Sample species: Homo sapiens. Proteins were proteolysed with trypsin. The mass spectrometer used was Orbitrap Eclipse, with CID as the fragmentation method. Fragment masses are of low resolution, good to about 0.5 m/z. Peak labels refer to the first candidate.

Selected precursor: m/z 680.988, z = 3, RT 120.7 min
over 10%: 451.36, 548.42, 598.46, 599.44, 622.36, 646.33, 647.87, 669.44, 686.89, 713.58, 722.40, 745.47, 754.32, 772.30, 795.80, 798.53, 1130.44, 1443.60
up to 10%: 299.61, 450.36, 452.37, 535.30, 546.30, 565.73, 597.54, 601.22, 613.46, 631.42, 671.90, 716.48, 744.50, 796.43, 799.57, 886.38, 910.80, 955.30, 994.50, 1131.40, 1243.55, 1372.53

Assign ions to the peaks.
| m/z | ion |
|---|---|
| 598.46 | y2 |
| 451.36 | y1 |
| 722.40 | b12++ |
| 669.44 | y3 |
| 1130.44 | b9 |
| 795.80 | b13++ |
| 599.44 | y2 iso1 |
| 772.30 | b6 |
| 622.36 | b10++ |
| 798.53 | y4 |
| 1443.60 | b12 |
| 754.32 | b6-H2O |
| 713.58 | b12-H2O++ |
| 686.89 | b11++ |
| 452.37 | y1 iso1 |
| 565.73 | b9++ |
| 1243.55 | b10 |
| 886.38 | b7 |
| 1372.53 | b11 |
| 613.46 | b10-H2O++ |
| 799.57 | y4 iso1 |
| 299.61 | y2++ |
| 1131.40 | b9 iso1 |

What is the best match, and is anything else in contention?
{"QYM[+15.9949]EGFNDELEAFK[+304.2071]": "firm, 99%"}